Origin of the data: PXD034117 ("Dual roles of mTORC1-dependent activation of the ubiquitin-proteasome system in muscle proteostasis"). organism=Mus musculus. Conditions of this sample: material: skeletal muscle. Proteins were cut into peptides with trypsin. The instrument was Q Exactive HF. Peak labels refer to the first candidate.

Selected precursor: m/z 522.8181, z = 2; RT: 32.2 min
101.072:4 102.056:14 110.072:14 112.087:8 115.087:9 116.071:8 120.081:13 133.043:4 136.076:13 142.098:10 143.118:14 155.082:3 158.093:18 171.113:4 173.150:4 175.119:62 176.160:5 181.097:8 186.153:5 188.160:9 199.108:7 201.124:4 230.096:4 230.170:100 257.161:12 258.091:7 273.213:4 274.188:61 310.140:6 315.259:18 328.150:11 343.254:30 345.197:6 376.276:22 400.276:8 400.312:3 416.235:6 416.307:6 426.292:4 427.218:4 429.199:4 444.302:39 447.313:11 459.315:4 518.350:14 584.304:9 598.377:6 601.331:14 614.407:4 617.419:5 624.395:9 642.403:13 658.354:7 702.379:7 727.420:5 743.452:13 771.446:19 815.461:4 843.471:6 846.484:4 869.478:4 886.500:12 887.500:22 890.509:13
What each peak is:
ion	m/z
y1	175.119
y2	274.188
y5	601.331
y6	702.379
b1	343.254
b2	444.302
b4	642.403
b5	771.446
y1-NH3	158.093
y2-NH3	257.161
y5-NH3	584.304
b2-H2O	426.292
b4-H2O	624.395
a1	315.259
a2	416.307
a4	614.407
a5	743.452
internal-TP-CO	171.113
internal-TP-H2O	181.097
internal-TP	199.108
internal-PTE-H2O	310.140
internal-PTE	328.150
internal-PTEV	427.218
internal-TPTE	429.199
E immonium	102.056
R-NH3 immonium	112.087
intact tag	230.170
Interpretation: [TMT6plex]-LTPTEVR (95%)
Mods: a TMT 6/10/11-plex tag on the N-terminus | Molecular formula: C43[13C]4H82N11[15N]O14 | Theoretical neutral mass: 1043.6178 Da | Mass error: +3.7 ppm | Explained intensity: 63% | Bonds covered: 5 of 6 | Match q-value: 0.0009 | Measured neutral mass: 1043.622 Da